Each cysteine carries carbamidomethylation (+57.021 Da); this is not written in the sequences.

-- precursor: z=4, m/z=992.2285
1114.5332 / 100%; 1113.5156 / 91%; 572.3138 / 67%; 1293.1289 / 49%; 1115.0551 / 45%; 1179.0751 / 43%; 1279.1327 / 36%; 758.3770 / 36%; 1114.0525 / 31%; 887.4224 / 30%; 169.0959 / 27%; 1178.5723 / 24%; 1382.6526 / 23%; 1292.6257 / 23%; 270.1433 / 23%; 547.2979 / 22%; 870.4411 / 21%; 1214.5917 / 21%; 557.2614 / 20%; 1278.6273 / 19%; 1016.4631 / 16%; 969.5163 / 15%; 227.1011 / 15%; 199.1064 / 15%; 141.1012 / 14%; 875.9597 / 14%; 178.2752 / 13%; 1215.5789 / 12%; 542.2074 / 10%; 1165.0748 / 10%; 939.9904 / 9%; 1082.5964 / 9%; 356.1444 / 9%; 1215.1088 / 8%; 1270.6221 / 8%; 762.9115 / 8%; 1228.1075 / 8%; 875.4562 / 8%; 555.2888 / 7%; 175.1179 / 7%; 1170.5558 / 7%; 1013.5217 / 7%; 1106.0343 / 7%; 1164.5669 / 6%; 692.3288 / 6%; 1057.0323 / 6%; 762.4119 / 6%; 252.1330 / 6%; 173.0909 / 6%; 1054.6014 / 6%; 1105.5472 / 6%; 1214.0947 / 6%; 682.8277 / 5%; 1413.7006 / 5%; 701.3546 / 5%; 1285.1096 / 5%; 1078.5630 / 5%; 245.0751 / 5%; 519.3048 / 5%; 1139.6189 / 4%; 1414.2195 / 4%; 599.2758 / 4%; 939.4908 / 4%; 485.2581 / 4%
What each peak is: 175.1179 = y1 | 572.3138 = y5 | 701.3546 = y6 | 758.3770 = y7 | 887.4224 = y8 | 1016.4631 = y9 | 1113.5156 = y10 | 557.2614 = y10^2 | 1382.6526 = y13 | 547.2979 = b4 | 870.4411 = b7 | 969.5163 = b8 | 485.2581 = b8^2 | 1082.5964 = b9 | 1139.6189 = b10 | 762.4119 = b13^2 | 875.4562 = b15^2 | 939.4908 = b16^2 | 1114.0525 = b19^2 | 1178.5723 = b20^2 | 1228.1075 = b21^2 | 1292.6257 = b22^2 | 555.2888 = y5-NH3 | 599.2758 = y11-NH3^2 | 682.8277 = y13-H2O^2 | 1105.5472 = b19-NH3^2 | 519.3048 = a4 | 1054.6014 = a9 | 141.1012 = internal-PA-CO | 169.0959 = internal-PA | 173.0909 = internal-AT | 199.1064 = internal-TP | 227.1011 = internal-PE | 245.0751 = internal-DE | 252.1330 = internal-PAT-H2O | 270.1433 = internal-PAT | 356.1444 = internal-PEE | 542.2074 = internal-PEEGE | 762.9115 = b13^2+i | 875.9597 = b15^2+i | 939.9904 = b16^2+i | 1179.0751 = b20^2+i | 1293.1289 = b22^2+i
Proposed sequence: RYVQPPEVIGPMRPEQFSDEVEPATPEEGEPATQR
Certainty: very strong, 99%
Mods: none | Chemical formula: C172H265N47O59S | Precursor mass error: -1.3 ppm | Bonds covered: 19 of 34 | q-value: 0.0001 | Neutral mass: 3964.885 Da

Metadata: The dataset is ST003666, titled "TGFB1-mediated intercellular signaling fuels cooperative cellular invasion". The sample analysed here came from Homo sapiens. Sample details: material: conditioned medium; strain: leader subpopulation. enzyme=trypsin. The mass spectrometer used was Thermo Orbitrap Fusion Lumos Tribrid, with HCD as the fragmentation method.